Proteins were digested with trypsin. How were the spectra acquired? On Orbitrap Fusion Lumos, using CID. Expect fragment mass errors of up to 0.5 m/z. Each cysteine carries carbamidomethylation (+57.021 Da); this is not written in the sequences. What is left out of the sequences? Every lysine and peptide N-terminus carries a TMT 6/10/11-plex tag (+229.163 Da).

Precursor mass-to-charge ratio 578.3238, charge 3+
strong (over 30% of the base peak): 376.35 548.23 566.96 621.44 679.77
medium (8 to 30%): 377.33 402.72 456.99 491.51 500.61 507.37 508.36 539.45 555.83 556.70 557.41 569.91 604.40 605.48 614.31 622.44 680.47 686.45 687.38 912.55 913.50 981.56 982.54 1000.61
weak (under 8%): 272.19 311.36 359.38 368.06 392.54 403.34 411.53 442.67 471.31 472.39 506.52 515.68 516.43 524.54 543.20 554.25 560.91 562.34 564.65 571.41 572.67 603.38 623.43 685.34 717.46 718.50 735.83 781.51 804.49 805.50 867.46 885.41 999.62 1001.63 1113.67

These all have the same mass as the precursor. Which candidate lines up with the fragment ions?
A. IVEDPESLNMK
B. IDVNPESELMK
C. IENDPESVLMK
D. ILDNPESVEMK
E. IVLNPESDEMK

Answer: A (IVEDPESLNMK). How many b and y ions match? 12 for A, 4 for B, 6 for C, 8 for D and 5 for E.

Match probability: 99%
Peak labels: 311.36 (y3++); 376.35 (y1); 377.33 (y1 13C); 411.53 (y5++); 456.99 (b6++); 491.51 (b7-H2O++); 500.61 (b7++); 507.37 (y2); 508.36 (y2 13C); 524.54 (y7++); 548.23 (b8-H2O++); 571.41 (b3); 603.38 (y3-H2O); 604.40 (y3-NH3); 614.31 (b9++); 621.44 (y3); 679.77 (b10++); 686.45 (b4); 687.38 (b4 13C); 717.46 (y4-NH3); 912.55 (b6); 981.56 (b7-H2O); 999.62 (b7)